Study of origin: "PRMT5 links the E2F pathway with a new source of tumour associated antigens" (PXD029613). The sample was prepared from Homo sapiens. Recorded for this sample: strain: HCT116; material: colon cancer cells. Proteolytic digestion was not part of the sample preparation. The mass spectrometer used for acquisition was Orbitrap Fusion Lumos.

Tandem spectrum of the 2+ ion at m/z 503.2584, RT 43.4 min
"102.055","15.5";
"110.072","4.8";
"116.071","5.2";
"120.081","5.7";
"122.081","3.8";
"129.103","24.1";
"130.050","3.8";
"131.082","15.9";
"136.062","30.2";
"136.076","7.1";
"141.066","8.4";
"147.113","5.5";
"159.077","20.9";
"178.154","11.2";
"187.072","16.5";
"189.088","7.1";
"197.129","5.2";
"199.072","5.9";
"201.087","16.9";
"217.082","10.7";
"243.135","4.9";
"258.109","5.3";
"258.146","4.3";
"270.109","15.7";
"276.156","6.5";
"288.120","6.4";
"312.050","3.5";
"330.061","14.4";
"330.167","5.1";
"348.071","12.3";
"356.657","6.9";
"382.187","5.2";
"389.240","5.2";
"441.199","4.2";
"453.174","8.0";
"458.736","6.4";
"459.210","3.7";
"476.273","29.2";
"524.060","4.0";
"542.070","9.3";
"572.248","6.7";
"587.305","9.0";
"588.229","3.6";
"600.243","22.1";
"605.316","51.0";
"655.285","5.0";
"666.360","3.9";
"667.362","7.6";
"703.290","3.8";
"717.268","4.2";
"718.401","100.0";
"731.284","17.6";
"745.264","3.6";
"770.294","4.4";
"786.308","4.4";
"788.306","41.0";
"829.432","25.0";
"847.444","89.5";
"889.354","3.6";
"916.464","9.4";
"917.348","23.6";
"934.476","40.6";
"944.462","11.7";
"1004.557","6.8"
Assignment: ASELESLEK
ID confidence: confident
Modified residues: none; Formula: C42H72N10O18; Theoretical neutral mass: 1004.5026 Da; Mass error: -0.4 ppm; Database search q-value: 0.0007; Order taken from the database: none
Peak identities: 147.113 [y1], 276.156 [y2], 389.240 [y3], 476.273 [y4], 605.316 [y5], 718.401 [y6], 847.444 [y7], 934.476 [y8], 159.077 [b2], 288.120 [b3], 129.103 [y1-18], 258.146 [y2-18], 587.305 [y5-18], 829.432 [y7-18], 916.464 [y8-18], 458.736 [y8-18(2+)], 141.066 [b2-18], 270.109 [b3-18], 131.082 [a2], 189.088 [int(SE-28)], 199.072 [int(SE-18)], 217.082 [int(SE)], 243.135 [int(EL)], 330.167 [int(SEL)], 459.210 [int(SELE)], 102.055 [E immonium]